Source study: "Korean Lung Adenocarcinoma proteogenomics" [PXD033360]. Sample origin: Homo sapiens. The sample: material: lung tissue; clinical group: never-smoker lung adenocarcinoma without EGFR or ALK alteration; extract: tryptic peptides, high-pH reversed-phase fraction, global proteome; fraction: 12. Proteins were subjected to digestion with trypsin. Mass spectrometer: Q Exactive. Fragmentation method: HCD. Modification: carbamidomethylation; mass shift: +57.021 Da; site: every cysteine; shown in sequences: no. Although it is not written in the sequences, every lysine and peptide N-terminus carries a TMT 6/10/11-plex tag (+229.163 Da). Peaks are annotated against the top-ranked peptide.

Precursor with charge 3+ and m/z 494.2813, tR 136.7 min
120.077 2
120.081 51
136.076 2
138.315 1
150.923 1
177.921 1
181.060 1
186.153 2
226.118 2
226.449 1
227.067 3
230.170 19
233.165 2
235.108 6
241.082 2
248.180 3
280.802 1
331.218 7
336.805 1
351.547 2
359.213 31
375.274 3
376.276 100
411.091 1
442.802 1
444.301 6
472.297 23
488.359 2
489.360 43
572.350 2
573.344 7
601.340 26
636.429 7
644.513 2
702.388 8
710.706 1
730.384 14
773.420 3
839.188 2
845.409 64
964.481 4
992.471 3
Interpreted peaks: 120.081 [Imm-F] | 230.170 [intact tag] | 331.218 [a1] | 359.213 [b1] | 376.276 [y1] | 444.301 [a2] | 472.297 [b2] | 489.360 [y2] | 573.344 [a3] | 601.340 [b3] | 636.429 [y3] | 702.388 [a4] | 730.384 [b4] | 845.409 [b5] | 964.481 [a6] | 992.471 [b6]
ID: ELEEDFIK
Match confidence: very strong
Lower-ranked matches: none close
PTMs: only the fixed ones; Theoretical neutral mass: 1479.8227 Da; Bond coverage: 7 of 7; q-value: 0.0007; Protein: Coactosin-like protein (COTL1, Q14019); Location: 119-126; Species: Homo sapiens; Neutral mass: 1479.822 Da; Stretches of unproven order: none